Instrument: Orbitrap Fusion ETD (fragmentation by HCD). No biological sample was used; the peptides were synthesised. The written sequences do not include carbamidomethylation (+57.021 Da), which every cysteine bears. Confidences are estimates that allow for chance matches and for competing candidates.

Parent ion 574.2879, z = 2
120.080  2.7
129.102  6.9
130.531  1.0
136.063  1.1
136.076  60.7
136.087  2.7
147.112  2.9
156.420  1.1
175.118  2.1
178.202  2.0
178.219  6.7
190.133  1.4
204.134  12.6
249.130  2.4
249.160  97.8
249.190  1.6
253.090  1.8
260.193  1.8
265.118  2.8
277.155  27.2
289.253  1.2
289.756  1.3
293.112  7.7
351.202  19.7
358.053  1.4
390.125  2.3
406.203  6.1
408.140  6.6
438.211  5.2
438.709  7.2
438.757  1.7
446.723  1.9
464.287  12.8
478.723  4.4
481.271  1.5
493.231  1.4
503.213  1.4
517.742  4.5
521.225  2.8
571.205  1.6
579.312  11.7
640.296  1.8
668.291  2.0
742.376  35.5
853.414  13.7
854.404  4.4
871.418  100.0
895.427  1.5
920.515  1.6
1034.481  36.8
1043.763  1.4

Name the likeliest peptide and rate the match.
LYEYDLFGK, probability 99%

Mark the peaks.
120.08 = Imm-F, 129.10 = y1-H2O, 136.08 = Imm-Y, 147.11 = y1, 204.13 = y2, 249.16 = a2, 265.12 = internal YE-CO, 277.16 = b2, 293.11 = internal YE, 351.20 = y3, 408.14 = internal EYD, 464.29 = y4, 517.74 = y8++, 521.23 = internal EYDL, 571.21 = internal YEYD, 579.31 = y5, 742.38 = y6, 853.41 = y7-H2O, 871.42 = y7, 1034.48 = y8